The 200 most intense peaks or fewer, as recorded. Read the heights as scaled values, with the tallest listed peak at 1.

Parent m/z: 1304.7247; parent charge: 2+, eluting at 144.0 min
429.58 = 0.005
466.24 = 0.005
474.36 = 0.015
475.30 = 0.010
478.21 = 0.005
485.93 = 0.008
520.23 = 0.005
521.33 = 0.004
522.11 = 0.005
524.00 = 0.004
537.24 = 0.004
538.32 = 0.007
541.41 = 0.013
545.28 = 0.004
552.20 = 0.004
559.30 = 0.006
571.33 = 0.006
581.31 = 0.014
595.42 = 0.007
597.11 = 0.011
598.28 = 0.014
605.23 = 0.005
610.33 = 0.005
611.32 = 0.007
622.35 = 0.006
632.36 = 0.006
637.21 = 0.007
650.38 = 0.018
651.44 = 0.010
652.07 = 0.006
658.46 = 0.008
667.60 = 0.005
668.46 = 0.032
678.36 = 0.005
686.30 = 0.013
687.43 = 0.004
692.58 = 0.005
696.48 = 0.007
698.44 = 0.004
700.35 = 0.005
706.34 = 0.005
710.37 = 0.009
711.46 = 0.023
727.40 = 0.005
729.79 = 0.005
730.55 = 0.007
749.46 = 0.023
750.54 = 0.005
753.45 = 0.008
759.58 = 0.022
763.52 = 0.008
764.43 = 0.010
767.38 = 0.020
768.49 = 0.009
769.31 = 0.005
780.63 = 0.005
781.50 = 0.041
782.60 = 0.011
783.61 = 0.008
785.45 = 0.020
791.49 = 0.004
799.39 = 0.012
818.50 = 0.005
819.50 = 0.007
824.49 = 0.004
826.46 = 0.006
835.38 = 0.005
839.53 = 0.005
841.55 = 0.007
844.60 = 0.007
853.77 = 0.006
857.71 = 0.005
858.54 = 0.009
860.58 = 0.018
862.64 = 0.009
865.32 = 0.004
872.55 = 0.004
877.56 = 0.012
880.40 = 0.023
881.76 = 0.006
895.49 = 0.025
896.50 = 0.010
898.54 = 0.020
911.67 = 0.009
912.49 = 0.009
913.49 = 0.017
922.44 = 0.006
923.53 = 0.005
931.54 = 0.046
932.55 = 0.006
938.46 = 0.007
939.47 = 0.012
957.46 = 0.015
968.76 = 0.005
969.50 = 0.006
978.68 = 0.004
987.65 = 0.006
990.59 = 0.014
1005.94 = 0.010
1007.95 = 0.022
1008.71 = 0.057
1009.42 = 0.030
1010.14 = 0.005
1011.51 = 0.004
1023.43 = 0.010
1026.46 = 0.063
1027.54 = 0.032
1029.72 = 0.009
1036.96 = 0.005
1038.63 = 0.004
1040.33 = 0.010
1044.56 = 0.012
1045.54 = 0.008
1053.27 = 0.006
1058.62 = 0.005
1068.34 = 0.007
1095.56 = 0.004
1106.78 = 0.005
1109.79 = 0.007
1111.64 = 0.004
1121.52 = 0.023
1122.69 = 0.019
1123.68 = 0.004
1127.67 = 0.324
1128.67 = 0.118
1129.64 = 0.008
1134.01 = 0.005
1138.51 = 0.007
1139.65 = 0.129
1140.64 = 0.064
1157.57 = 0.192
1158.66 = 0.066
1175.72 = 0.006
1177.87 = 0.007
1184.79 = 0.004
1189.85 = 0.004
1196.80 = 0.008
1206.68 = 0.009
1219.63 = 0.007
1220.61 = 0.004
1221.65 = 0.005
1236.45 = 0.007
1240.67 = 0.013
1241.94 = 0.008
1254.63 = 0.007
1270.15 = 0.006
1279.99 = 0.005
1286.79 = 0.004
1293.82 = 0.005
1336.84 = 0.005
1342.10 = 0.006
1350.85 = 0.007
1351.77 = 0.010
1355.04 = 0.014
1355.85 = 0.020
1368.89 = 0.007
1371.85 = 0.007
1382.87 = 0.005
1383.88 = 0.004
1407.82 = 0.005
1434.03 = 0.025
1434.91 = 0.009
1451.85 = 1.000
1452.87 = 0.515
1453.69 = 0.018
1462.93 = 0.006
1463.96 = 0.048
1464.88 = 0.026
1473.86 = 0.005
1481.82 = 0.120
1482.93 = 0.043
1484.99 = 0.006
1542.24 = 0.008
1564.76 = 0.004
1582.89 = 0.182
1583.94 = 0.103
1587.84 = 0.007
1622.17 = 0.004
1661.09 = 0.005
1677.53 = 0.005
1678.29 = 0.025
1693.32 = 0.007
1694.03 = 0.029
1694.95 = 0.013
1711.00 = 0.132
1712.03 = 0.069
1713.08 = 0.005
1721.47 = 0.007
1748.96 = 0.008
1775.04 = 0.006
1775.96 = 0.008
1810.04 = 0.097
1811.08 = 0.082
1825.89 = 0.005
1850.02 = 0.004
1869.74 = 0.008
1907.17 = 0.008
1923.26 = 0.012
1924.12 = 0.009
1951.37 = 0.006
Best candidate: GIDSLLSIVQMPGGIPVATTAIGAAGAK - 0.45 or GLDSLLSIVQMPGGIPVATTAIGAAGAK - 0.45
Peak annotations under the best match: 668.46 b7-H2O | 759.58 y9 | 781.50 b8-H2O | 782.60 b8-H2O iso1 | 880.40 b9-H2O | 898.54 b9 | 931.54 y11 | 932.55 y11 iso1 | 1008.71 b10-H2O | 1026.46 b10 | 1027.54 b10 iso1 | 1127.67 y13 | 1128.67 y13 iso1 | 1139.65 b11-H2O | 1157.57 b11 | 1158.66 b11 iso1 | 1451.85 y17 | 1452.87 y17 iso1 | 1463.96 b15-H2O | 1481.82 b15 | 1482.93 b15 iso1 | 1582.89 y18 | 1583.94 y18 iso1 | 1694.03 y19-NH3 | 1694.95 y19-NH3 iso1 | 1711.00 y19 | 1712.03 y19 iso1 | 1810.04 y20 | 1811.08 y20 iso1

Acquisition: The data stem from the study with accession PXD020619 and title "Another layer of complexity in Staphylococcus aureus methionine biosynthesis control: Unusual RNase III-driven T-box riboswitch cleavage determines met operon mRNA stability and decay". The sample derives from Staphylococcus aureus subsp. aureus str. Newman. Proteins were subjected to digestion with trypsin. Fragmentation = CID. Fragment masses are of low resolution, good to about 0.5 m/z.